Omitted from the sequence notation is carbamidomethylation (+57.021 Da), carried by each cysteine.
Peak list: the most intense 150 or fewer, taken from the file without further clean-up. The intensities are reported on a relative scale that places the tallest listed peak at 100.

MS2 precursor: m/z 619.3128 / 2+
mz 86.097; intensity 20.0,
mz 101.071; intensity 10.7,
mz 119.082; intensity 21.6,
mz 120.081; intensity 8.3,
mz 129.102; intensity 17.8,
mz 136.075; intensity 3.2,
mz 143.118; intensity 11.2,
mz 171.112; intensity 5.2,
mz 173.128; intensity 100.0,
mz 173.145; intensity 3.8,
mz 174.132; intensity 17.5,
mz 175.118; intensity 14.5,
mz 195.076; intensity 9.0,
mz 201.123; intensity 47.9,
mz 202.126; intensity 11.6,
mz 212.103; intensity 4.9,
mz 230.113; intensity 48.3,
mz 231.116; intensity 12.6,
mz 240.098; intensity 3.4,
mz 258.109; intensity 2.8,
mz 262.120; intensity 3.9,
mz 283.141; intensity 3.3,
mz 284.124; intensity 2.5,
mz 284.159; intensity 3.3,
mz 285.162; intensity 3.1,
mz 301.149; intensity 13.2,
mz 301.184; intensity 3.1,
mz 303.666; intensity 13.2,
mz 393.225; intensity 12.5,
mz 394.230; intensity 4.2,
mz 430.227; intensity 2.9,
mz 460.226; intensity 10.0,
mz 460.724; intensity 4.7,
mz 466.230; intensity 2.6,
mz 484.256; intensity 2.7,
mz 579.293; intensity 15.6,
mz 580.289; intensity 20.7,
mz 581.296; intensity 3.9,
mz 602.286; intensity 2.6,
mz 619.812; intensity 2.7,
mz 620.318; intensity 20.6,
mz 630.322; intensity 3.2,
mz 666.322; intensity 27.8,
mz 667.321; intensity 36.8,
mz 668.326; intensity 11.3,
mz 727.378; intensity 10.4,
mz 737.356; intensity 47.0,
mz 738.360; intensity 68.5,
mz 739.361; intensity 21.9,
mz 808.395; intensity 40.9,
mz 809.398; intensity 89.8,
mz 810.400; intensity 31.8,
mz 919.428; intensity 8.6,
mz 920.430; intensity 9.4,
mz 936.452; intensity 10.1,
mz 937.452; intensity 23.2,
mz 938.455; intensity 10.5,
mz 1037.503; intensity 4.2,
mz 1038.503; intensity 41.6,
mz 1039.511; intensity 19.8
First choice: SITQAASGEAFR (confidence 99%)
Modified residues: none; Calculated monoisotopic mass: 1236.6099 Da; Mass error: +1.0 ppm; Explained intensity: 48%; Cleavages seen: 8 of 11; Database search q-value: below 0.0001; Precursor neutral mass: 1236.611 Da; Order taken from the database: S1-I2, G8-E9, A10-F11
Marked peaks: 86.097 is imm. L/I, 101.071 is imm. Q, 120.081 is imm. F, 173.128 is a2+, 174.132 is a2+ isotope, 175.118 is y1+, 201.123 is b2+, 202.126 is b2+ isotope, 212.103 is internal-TQ-H2O, 230.113 is internal-TQ, 231.116 is internal-TQ isotope, 240.098 is internal-GEA-H2O, 258.109 is internal-GEA, 283.141 is internal-TQA-H2O, 284.159 is b3-H2O+, 301.149 is internal-TQA, 393.225 is y3+, 394.230 is y3+ isotope, 430.227 is b4+, 579.293 is y5+, 666.322 is y6+, 737.356 is y7+, 808.395 is y8+, 919.428 is y9-NH3+, 920.430 is y9-NH3+ isotope, 936.452 is y9+, 1037.503 is y10+

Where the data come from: The origin of the sample is Burkholderia sp. H5.7(2011). Conditions of this sample: strain: SRS-46; genome: SAMN08567954; material: cells; treatment: untreated (no uranium); dose: 0 µM uranium; time: 1 day; medium: 4 M medium with 0.04% yeast extract. The digesting enzyme was trypsin. The data come from Q Exactive.